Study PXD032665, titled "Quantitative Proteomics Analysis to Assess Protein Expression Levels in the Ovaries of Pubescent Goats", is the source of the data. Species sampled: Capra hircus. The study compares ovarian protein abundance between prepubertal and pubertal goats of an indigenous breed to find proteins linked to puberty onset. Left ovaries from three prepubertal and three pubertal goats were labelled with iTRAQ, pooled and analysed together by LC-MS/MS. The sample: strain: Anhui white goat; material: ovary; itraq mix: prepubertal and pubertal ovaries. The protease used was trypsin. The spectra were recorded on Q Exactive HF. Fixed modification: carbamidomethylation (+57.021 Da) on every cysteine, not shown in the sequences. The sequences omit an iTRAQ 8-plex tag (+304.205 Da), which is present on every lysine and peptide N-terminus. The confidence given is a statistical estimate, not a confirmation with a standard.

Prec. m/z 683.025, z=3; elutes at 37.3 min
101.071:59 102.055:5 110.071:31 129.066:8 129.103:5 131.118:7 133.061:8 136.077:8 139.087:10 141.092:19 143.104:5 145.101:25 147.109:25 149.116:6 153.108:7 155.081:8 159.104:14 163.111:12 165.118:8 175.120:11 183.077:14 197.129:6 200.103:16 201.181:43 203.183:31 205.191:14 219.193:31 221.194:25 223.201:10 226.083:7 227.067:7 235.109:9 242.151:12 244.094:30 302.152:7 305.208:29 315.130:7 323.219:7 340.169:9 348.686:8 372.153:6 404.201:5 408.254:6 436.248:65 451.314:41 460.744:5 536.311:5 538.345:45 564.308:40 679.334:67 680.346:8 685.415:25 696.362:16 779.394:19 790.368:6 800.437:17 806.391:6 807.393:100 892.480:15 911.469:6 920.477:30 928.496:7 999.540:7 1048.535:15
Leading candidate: MQDQLQAQDFSK
Est. probability: 0.99
Chemical formula: C74[13C]14H143N23[15N]2O28S | Theoretical neutral mass: 2046.0665 Da | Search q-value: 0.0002
Fragment matches:
ion	m/z
b4	807.393
b3	679.334
b1	436.248
Imm-Q	101.071
y2	538.345
y1	451.314
b2	564.308
b5	920.477
intact tag	305.208
y3	685.415
a4	779.394
y4	800.437
internal QA	200.103
b6	1048.535
a5	892.480
internal QL	242.151
internal AQD	315.130
y5	928.496
y6	999.540
y5-NH3	911.469
b4-NH3	790.368
a1	408.254
a2	536.311